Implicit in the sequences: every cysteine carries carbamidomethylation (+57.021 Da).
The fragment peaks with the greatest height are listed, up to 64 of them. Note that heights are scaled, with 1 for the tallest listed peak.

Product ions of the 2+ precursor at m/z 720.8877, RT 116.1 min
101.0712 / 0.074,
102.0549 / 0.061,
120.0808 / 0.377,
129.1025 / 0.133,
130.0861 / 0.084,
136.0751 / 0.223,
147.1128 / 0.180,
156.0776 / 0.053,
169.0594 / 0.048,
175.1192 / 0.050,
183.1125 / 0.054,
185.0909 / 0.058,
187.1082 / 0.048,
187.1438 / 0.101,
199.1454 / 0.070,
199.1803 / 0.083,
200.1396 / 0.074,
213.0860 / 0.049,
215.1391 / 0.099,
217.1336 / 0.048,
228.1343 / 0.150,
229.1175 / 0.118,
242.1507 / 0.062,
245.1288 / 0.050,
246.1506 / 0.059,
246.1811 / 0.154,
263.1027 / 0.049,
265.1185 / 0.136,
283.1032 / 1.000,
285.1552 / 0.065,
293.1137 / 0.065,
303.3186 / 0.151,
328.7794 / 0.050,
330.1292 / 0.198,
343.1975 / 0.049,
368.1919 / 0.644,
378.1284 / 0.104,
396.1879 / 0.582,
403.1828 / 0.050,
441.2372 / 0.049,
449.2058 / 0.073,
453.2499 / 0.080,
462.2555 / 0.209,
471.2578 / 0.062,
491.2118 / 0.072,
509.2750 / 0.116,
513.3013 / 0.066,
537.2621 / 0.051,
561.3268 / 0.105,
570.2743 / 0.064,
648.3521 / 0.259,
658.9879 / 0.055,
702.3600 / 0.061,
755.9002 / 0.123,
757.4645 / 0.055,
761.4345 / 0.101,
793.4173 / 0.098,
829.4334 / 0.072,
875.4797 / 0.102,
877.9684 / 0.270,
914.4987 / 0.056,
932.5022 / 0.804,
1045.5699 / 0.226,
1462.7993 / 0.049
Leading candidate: [-17.0265]-QGNLLGNISVTDVK
Reliability: likely, 70%
Competing matches: [-17.0265]-QGNLIGNISVTDVK [long shot, 25%]
Neutral mass: 1439.761 Da
Ion assignments (top candidate):
101.0712  immonium Q
129.1025  y1-H2O
130.0861  y1-NH3
147.1128  y1
169.0594  b2
187.1082  SV internal
200.1396  NL-CO internal
228.1343  NL internal
246.1811  y2
283.1032  b3
285.1552  GNL internal
343.1975  y3-H2O
368.1919  a4
396.1879  b4
403.1828  SVTD internal
462.2555  y4
509.2750  b5
561.3268  y5
648.3521  y6
761.4345  y7
793.4173  b8
875.4797  y8
914.4987  y9-H2O
932.5022  y9

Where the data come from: Cleaved with trypsin. Peptides were fragmented with HCD.